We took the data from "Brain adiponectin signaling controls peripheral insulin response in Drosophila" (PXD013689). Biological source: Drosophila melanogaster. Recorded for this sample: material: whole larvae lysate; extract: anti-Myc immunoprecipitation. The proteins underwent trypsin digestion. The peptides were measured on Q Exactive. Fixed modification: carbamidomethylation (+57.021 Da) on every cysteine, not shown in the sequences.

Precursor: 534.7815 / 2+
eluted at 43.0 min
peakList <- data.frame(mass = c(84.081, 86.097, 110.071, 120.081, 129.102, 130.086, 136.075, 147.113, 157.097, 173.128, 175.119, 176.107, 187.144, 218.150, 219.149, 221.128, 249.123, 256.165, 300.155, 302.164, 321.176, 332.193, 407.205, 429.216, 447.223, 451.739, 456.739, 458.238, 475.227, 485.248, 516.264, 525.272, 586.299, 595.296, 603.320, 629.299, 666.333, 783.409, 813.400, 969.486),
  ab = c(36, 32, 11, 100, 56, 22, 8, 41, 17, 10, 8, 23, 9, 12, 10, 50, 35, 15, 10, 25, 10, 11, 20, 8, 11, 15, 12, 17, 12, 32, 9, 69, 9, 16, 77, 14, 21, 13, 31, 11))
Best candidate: VGVFAHHSSK
Match confidence: firm, 99%
Modified residues: none | Calculated mass: 1067.5512 Da | Mass error: -2.6 ppm | Explained intensity: 49% | Bonds covered: 8 of 9 | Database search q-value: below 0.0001 | Source protein: Protein smoothened (smo, P91682) | Location: 763-772 | Organism: Drosophila melanogaster | Observed mass: 1067.548 Da | Residues whose order the peaks leave open: none
Explained peaks: 84.081 [imm K-NH3], 110.071 [imm H], 120.081 [imm F], 129.102 [a2+], 130.086 [y1-NH3+], 147.113 [y1+], 157.097 [b2+], 256.165 [b3+], 321.176 [y3+], 407.205 [y7++], 456.739 [y8++], 458.238 [y4+], 485.248 [y9++], 595.296 [y5+], 666.333 [y6+], 813.400 [y7+], 969.486 [y9+]